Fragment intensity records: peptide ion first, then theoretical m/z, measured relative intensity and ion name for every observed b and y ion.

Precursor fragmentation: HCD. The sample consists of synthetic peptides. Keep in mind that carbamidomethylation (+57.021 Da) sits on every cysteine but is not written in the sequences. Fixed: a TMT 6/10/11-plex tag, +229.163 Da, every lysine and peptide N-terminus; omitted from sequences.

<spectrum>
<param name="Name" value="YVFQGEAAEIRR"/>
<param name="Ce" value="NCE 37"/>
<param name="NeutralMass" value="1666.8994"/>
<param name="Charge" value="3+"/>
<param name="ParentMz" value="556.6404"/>
<MZ>175.119 222.656 287.177 322.696 331.220 358.214 393.234 422.735 444.304 451.246 492.302 515.275 573.347 588.810 638.344 639.370 644.384 715.421 747.401 767.429 824.450 844.464 901.485 953.493 1024.530 1029.544 1095.567 1176.612 1224.610</MZ>
<intensity>57 25 2 5 3 40 48 3 11 8 100 5 11 18 23 79 14 20 22 28 40 5 17 32 9 6 6 5 8</intensity>
<label>"y1" "y3²⁺" "y4²⁺" "y5²⁺" "y2" "y6²⁺" "b1" "y7²⁺" "y3" "y8²⁺" "b2" "y9²⁺" "y4" "y10²⁺" "y11²⁺" "b3" "y5" "y6" "b11²⁺" "b4" "b5" "y7" "y8" "b6" "b7" "y9" "b8" "y10" "b9"</label>
</spectrum>

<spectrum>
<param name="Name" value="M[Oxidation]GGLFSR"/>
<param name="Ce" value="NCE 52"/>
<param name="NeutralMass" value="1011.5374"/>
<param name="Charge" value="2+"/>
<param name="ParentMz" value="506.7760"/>
<MZ>175.119 262.151 377.206 409.219 434.227 491.249 522.303 579.325 604.333 636.346</MZ>
<intensity>100 16 2 8 3 7 3 10 2 33</intensity>
<label>"y1" "y2" "b1" "y3" "b2" "b3" "y4" "y5" "b4" "y6"</label>
</spectrum>

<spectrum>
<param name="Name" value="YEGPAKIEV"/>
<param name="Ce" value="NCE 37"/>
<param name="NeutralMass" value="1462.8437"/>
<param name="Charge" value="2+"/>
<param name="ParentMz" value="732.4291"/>
<MZ>393.234 522.276 552.826 579.298 609.368 673.890 676.350 717.471 747.387 788.508 885.561 942.582 1071.625</MZ>
<intensity>55 72 100 29 49 79 5 15 20 5 26 48 23</intensity>
<label>"b1" "b2" "b6²⁺" "b3" "b7²⁺" "b8²⁺" "b4" "y4" "b5" "y5" "y6" "y7" "y8"</label>
</spectrum>

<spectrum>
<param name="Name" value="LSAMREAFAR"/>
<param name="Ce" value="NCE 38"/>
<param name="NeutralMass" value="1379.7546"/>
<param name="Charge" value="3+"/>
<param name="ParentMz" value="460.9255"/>
<MZ>175.119 246.156 343.254 375.206 393.224 394.736 430.286 459.257 464.262 494.776 501.323 519.761 568.310 593.304 603.829 632.364</MZ>
<intensity>100 17 20 8 26 26 38 21 60 39 88 27 43 51 28 25</intensity>
<label>"y1" "y2" "b1" "y6²⁺" "y3" "b5²⁺" "b2" "b6²⁺" "y4" "b7²⁺" "b3" "y9²⁺" "b8²⁺" "y5" "b9²⁺" "b4"</label>
</spectrum>